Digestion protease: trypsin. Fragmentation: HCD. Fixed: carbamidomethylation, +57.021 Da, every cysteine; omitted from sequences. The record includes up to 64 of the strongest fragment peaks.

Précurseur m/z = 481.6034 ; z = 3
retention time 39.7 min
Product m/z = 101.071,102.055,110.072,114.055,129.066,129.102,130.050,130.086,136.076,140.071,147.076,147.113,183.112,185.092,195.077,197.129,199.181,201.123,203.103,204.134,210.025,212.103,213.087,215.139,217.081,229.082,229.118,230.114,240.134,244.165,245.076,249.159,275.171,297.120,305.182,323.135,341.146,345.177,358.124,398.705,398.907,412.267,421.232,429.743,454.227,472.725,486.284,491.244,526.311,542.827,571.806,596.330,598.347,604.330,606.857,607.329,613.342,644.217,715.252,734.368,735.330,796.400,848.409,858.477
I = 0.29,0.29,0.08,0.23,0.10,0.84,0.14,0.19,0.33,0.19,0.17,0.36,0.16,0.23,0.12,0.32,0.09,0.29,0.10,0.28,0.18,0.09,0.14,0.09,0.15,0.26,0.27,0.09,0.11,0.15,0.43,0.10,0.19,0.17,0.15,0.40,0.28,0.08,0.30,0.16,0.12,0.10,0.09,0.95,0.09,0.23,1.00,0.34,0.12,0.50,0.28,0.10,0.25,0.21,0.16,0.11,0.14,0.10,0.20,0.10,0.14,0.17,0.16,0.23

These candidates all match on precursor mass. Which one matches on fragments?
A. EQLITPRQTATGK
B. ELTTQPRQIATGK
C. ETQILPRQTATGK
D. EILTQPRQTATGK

Choose C, ETQILPRQTATGK.

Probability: 99%
Interpreted peaks: y1 at 147.113; y2 at 204.134; y3 at 305.182; y8 at 858.477; y8^2 at 429.743; y9^2 at 486.284; y10^2 at 542.827; y11^2 at 606.857; y1-18 at 129.102; y1-17 at 130.086; y8-17^2 at 421.232; y11-17^2 at 598.347; b2-18 at 213.087; b3-18 at 341.146; b4-18 at 454.227; a1 at 102.055; a2 at 203.103; int(ATG-18) at 212.103; int(ATG) at 230.114; imm. Q at 101.071